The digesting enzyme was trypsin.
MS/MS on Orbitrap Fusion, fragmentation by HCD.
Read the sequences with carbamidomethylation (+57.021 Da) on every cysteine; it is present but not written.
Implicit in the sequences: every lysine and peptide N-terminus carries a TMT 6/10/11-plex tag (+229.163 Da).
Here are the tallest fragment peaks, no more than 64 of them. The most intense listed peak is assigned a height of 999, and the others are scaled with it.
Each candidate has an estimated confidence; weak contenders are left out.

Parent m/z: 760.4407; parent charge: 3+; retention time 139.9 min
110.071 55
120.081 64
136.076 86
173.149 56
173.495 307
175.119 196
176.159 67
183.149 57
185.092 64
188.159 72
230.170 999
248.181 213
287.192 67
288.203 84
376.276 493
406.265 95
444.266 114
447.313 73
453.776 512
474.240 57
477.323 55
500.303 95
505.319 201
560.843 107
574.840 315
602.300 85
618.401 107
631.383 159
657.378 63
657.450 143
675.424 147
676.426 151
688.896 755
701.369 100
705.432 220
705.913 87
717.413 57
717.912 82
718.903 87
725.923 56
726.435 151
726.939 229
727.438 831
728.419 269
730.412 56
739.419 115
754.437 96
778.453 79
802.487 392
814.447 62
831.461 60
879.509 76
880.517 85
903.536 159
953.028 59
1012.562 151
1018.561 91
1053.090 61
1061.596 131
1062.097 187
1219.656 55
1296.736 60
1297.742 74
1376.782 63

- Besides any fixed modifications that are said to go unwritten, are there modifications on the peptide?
  No, none.

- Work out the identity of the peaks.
  immonium F (120.08) | whole tag (230.17) | b1 (287.19) | y1 (376.28) | a2 (406.27) | b4++ (453.78) | y2 (505.32) | b6++ (574.84) | y3 (618.40) | b7++ (631.38) | b8++ (688.90) | y4 (705.43) | b9-H2O++ (730.41) | b9++ (739.42) | parent-H2O+++ (754.44) | y5 (802.49) | b11++ (831.46) | y6 (903.54) | y7 (1018.56) | b8 (1376.78)

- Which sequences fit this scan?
  1. GFKDLELDTPSIEK | 0.99